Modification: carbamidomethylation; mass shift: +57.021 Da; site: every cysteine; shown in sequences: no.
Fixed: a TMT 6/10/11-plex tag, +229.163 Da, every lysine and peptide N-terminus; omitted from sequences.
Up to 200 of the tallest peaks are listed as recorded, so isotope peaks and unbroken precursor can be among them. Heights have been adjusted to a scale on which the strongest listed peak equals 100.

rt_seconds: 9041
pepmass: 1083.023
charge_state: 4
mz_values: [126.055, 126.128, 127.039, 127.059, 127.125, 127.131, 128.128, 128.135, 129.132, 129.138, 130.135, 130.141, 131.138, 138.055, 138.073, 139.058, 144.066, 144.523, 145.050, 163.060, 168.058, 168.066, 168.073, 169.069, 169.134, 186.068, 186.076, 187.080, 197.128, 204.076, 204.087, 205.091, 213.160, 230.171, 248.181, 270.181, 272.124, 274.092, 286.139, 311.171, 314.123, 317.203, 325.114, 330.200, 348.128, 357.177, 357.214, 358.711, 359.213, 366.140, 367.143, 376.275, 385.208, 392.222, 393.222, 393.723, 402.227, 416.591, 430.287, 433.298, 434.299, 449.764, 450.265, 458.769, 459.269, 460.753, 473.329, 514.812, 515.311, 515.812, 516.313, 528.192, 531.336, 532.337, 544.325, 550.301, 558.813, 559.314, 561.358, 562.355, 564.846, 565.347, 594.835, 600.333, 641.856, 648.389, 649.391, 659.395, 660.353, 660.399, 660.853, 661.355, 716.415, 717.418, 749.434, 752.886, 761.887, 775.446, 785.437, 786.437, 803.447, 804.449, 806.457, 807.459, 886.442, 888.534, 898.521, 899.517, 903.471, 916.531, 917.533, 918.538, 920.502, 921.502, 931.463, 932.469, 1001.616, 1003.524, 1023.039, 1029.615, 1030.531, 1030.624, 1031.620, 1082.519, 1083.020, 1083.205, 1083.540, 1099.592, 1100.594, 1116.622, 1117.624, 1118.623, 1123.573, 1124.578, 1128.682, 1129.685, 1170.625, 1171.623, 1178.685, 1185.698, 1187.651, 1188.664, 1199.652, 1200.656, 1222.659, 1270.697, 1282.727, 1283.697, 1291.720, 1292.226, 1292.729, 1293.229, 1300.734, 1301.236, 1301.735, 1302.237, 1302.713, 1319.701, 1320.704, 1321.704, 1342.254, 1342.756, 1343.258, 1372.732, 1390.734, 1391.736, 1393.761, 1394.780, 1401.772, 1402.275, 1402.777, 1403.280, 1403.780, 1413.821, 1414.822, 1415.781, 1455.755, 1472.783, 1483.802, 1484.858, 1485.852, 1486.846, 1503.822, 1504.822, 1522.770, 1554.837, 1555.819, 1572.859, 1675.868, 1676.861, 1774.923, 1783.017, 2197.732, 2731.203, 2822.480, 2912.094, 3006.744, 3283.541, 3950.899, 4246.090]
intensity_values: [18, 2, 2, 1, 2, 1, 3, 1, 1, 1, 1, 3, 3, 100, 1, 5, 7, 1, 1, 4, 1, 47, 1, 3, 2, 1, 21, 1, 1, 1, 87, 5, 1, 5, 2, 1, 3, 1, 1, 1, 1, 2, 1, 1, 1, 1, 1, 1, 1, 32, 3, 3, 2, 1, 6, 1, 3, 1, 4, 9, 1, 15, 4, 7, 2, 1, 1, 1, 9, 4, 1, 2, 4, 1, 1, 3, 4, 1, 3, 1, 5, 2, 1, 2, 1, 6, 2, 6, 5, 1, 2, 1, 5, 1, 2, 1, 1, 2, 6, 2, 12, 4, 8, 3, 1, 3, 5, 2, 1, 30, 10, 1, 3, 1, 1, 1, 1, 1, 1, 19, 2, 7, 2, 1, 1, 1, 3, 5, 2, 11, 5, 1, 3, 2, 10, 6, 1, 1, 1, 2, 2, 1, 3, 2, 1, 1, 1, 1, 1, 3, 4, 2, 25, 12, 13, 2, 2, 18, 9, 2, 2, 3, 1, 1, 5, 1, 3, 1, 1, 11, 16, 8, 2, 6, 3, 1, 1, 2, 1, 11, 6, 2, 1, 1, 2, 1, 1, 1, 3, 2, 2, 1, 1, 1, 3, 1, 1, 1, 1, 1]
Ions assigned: nothing assigned
Best hit: no reliable match
Measured neutral mass: 4328.063 Da

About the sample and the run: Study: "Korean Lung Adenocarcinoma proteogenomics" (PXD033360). The biological source of the sample is Homo sapiens. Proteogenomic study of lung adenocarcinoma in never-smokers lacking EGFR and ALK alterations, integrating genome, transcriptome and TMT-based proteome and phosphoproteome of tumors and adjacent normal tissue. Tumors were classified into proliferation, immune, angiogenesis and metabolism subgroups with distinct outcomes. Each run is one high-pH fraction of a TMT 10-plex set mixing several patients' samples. Experimental condition: material: lung tissue; clinical group: never-smoker lung adenocarcinoma without EGFR or ALK alteration; extract: tryptic peptides, high-pH reversed-phase fraction, global proteome; fraction: 2. Digestion: trypsin. Instrument: Q Exactive (fragmentation by HCD).